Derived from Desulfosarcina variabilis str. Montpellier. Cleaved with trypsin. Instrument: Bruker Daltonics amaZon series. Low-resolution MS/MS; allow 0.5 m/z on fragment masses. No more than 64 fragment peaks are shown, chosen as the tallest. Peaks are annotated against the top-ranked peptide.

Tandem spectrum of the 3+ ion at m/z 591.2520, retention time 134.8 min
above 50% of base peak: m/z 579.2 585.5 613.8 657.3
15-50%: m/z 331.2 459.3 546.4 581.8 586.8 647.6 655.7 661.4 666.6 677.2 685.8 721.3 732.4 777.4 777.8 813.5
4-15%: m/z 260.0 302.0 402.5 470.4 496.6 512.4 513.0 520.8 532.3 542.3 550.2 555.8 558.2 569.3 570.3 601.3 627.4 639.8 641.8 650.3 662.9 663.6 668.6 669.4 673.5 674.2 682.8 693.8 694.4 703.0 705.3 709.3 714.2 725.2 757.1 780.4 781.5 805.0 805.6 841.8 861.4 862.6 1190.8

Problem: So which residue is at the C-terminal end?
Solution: That is lysine (K).

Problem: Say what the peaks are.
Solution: y(2)+ = 260.0; y(3)+ = 331.2; y(4)+ = 402.5; y(5)+ = 459.3; y(6)+ = 546.4; y(8)+ = 732.4; y(9)+ = 861.4; y(11)++ = 532.3; y(13)++ = 661.4; y(15)++ = 777.4; b(6)+ = 709.3; b(7)+ = 780.4; b(9)++ = 520.8; b(11)++ = 613.8; b(12)++ = 657.3; b(13)++ = 685.8; b(14)++ = 721.3; b(15)++ = 757.1; b(16)++ = 813.5; b(3)-H2O+ = 302.0; b(10)-H2O++ = 569.3; parent-H2O+++ = 585.5

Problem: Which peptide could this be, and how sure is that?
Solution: SMTMEEAMEDASGAALK
Reliability: firm
Other contenders: none found

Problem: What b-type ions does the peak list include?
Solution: b6, b7, b9, b11, b12, b13, b14, b15 and b16.

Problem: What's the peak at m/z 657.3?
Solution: The ion b(12)++ accounts for m/z 657.3: the first 12 residues (SMTMEEAMEDAS), charge 2+.

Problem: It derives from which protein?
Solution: Heterodisulfide reductase subunit A (DSCO28_47910, A0A5K7ZVE9, Desulfosarcina ovata), residues 522 to 538.

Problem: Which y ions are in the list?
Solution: y2, y3, y4, y5, y6, y8, y9, y11, y13 and y15.